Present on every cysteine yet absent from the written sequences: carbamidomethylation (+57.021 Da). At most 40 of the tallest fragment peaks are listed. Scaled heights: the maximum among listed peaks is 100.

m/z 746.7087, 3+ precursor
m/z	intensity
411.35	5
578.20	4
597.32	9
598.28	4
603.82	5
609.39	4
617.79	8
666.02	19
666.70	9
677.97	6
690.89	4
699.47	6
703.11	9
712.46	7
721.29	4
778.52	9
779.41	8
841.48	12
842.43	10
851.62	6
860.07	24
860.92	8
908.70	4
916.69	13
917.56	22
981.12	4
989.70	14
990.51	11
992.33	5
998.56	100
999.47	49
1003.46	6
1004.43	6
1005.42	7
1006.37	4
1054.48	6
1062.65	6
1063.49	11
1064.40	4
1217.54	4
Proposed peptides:
- LEYNYNSHNVYIMADK[Label:2H(4)]QK[Label:2H(4)] [0.99]
Modifications: a SILAC label on K16 and a SILAC label on K18; Theoretical neutral mass: 2237.1027 Da; Share of listed intensity explained: 54%; Bond coverage: 11 of 17; Protein match: Green fluorescent protein (GFP, P42212); Protein positions: 141-158; Observed mass: 2237.104 Da; Residues whose order the peaks leave open: H8-V10, I12-M13, A14-D15, K16-K18
Explained peaks: {"y3": 411.35, "y5": 597.32, "y5 M+1": 598.28, "b10^2": 617.79, "y11^2": 677.97, "b11^2": 699.47, "y17-H2O^3": 703.11, "y12-H2O^2": 712.46, "y12^2": 721.29, "y13^2": 778.52, "y7": 841.48, "y14^2": 860.07, "y15^2": 916.69, "y16-H2O^2": 989.70, "y16^2": 998.56, "b8-H2O": 1003.46, "y17^2": 1063.49}

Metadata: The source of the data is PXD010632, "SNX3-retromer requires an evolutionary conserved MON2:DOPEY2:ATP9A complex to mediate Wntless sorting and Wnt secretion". The sample was prepared from Homo sapiens. Proteins were cut into peptides with trypsin. Fragmentation: CID; instrument: LTQ Orbitrap Velos. Expect fragment mass errors of up to 0.5 m/z.